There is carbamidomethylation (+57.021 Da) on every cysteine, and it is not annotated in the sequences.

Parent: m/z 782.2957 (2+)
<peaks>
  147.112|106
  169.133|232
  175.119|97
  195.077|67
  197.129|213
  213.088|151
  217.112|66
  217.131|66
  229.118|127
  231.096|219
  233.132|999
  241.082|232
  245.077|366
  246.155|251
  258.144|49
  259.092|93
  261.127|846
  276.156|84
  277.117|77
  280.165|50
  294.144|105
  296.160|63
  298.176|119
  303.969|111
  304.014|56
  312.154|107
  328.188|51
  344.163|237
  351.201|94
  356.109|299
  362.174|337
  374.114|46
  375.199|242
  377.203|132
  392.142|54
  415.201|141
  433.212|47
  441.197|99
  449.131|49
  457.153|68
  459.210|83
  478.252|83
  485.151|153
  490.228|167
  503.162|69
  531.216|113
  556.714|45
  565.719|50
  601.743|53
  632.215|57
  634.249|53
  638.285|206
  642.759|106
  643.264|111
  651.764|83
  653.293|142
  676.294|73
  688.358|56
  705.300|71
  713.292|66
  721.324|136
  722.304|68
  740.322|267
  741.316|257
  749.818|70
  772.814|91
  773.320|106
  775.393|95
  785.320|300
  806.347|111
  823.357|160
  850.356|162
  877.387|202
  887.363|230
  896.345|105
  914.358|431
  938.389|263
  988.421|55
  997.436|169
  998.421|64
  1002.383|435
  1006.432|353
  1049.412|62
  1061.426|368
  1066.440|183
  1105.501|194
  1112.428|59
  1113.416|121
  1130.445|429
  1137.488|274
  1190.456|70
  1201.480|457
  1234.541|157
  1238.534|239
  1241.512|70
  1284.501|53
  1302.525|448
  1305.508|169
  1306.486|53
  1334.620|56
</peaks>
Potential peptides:
1. EEDEFEM[Oxidation]CTTEK (confidence 0.99)
Monoisotopic mass: 1562.5753 Da
Intensity explained: 22%
Bonds covered: 10 of 11
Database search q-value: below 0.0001
Protein's organism: Bos taurus
Observed mass: 1562.577 Da
Order not fixed by the main ion series: none
Assignments: y1 147.112; y2 276.156; y3 377.203; y4 478.252; y5 638.285; y6 785.320; y7 914.358; y8 1061.426; y8^2 531.216; y9 1190.456; y10 1305.508; b2 259.092; b3 374.114; b4 503.162; y2-H2O 258.144; y7-CH4SO 850.356; y7-H2O 896.345; b2-H2O 241.082; b3-H2O 356.109; b4-H2O 485.151; b5-H2O 632.215; a2 231.096; int. DEF 392.142
Likely interfering peptide: M[Oxidation]LTAQDM[Oxidation]SYDEAR (2+, m/z 781.83): y1 175.119; y2 246.155; b2 261.127; b3 362.174; y3 375.199; b4 433.212; y4 490.228; b6 676.294; y6 740.322; y8 1002.383; y9 1130.445; y10 1201.480; y11 1302.525

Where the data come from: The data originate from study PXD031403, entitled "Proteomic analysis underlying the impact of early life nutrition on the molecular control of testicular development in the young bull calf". The sample derives from Bos taurus. The sample: material: testes parenchyma. Proteins were digested with trypsin. Which instrument and fragmentation? Q Exactive and HCD.